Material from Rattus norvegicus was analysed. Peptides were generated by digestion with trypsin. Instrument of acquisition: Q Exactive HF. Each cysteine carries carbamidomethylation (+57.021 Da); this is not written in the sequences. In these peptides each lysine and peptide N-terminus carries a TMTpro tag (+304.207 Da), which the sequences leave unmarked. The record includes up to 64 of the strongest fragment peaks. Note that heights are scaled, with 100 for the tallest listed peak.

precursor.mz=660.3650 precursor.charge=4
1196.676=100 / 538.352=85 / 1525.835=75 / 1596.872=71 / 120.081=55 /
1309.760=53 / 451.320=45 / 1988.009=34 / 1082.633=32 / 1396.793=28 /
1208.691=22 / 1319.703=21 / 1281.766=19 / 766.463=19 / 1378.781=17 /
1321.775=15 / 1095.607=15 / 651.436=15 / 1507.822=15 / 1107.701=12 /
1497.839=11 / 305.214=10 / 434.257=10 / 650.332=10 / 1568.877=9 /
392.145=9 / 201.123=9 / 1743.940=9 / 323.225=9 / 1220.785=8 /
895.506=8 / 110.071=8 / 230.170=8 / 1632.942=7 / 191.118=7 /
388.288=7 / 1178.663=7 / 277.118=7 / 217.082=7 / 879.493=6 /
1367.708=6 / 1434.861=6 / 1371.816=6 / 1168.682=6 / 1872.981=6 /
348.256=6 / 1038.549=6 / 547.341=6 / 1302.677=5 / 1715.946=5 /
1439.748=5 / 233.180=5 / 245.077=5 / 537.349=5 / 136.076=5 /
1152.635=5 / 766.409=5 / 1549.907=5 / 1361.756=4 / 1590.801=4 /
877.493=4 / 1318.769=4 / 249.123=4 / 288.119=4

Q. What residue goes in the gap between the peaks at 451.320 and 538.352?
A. That is a gap of 87.032, so it matches serine (S) (residue mass 87.032).

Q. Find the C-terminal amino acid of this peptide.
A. Lysine (K)

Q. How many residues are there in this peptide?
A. It has 15 residues.

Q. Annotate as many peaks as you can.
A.
  451.320 y1
  538.352 y2
  651.436 y3
  766.463 y4
  895.506 y5
  434.257 b1
  650.332 b3
  1082.633 b4
  1196.676 b5
  1309.760 b6
  1396.793 b7
  1525.835 b8
  1596.872 b9
  1743.940 b10
  1872.981 b11
  1988.009 b12
  877.493 y5-H2O
  1095.607 y7-H2O
  1178.663 b5-H2O
  1378.781 b7-H2O
  1507.822 b8-H2O
  1168.682 a5
  1281.766 a6
  1497.839 a8
  1568.877 a9
  1715.946 a10
  201.123 internal IS
  217.082 internal TD
  245.077 internal ED
  249.123 internal FE-CO
  277.118 internal FE
  288.119 internal SEA
  392.145 internal FED
  120.081 imm. F
  305.214 cleaved tag

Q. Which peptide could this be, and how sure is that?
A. ETDKNISEAFEDLSK (high)

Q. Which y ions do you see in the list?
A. y1, y2, y3, y4 and y5.

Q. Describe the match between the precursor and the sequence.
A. Calculation gives m/z 660.3653, hence an error of -0.4 ppm.